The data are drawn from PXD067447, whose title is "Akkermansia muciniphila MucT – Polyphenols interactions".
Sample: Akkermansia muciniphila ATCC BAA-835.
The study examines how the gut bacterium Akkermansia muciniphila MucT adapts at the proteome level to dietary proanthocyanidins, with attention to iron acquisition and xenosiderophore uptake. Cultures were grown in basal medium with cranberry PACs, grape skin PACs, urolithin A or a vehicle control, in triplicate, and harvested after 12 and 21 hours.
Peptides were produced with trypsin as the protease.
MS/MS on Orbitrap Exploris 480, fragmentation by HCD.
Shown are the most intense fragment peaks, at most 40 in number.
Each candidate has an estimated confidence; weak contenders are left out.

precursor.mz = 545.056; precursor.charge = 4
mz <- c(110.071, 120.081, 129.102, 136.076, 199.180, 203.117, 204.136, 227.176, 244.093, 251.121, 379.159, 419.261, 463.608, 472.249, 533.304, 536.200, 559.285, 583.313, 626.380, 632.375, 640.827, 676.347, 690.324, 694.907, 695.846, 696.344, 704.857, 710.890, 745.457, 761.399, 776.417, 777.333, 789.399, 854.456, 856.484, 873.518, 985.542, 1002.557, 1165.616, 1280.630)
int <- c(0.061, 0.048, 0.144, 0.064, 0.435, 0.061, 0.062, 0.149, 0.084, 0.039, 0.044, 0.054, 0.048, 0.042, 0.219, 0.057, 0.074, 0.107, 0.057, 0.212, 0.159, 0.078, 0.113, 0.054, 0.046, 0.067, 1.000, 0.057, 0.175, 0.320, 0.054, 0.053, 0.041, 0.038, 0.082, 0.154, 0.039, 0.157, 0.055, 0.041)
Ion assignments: {"690.324": "y6", "559.285": "y5", "110.071": "immonium H", "710.890": "y13^2", "626.380": "b6", "694.907": "b13^2", "776.417": "y14^2", "463.608": "b13^3", "472.249": "y4", "789.399": "y7", "854.456": "y16^2"}
Best match: KDLIGVMGVKPIHVMSPAER
How sure: 0.90
Other contenders: nothing close
Elemental formula: C96H165N27O26S2
Bonds covered: 7 of 19
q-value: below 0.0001
Protein match: Peptidase M42 family protein (Amuc_0867, B2UQG5)
Position in protein: 104-123
Residues whose order the peaks leave open: K1-I4, G5-V6, G8-H13, P17-R20
Likely co-fragmented peptide: LLGADYEQLVNSKGK, charge 3, m/z 545.63; its peaks: y2 204.136, b2 227.176, y4 419.261, y5 533.304, y6 632.375, y7 745.457, y8 873.518, y9 1002.557, y10 1165.616